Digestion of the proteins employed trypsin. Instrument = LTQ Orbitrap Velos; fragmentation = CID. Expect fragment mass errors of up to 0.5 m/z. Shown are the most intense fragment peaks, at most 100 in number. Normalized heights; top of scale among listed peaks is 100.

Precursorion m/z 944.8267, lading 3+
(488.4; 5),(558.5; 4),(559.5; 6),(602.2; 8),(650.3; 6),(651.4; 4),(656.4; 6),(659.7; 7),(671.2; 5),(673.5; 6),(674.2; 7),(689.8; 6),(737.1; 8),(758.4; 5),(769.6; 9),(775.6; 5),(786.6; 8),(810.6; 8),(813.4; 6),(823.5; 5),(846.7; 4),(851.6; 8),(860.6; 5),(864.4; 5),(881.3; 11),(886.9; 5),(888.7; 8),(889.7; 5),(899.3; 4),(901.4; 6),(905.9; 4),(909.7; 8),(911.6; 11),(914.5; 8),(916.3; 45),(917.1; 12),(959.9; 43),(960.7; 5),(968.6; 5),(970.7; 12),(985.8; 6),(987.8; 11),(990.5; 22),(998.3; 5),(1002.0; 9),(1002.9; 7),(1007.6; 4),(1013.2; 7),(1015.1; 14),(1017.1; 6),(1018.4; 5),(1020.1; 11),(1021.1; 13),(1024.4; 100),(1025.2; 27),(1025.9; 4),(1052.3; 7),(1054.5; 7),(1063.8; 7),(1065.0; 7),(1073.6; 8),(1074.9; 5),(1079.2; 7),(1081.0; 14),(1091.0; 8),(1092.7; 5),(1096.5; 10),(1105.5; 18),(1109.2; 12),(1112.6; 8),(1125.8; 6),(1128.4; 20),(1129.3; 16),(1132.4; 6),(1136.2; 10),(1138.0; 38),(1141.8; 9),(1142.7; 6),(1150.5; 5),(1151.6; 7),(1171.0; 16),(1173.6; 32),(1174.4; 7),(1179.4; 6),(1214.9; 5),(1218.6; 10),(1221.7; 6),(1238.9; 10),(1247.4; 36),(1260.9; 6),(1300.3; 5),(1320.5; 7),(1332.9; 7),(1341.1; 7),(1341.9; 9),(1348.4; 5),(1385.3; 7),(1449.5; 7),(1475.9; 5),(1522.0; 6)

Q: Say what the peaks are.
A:
488.4  b(5)
602.2  y(5)
769.6  b(8)-NH3
786.6  b(8) or b(15)-H2O(2+)
916.3  y(16)(2+)
959.9  y(17)(2+)
1015.1  y(18)-H2O(2+)
1024.4  y(18)(2+)
1081.0  y(19)(2+) or b(20)(2+)
1138.0  y(20)(2+)
1173.6  b(22)(2+) or y(21)(2+)

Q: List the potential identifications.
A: AVGLFANIESPDFMPELISKADAQLR
Probability correct: 99%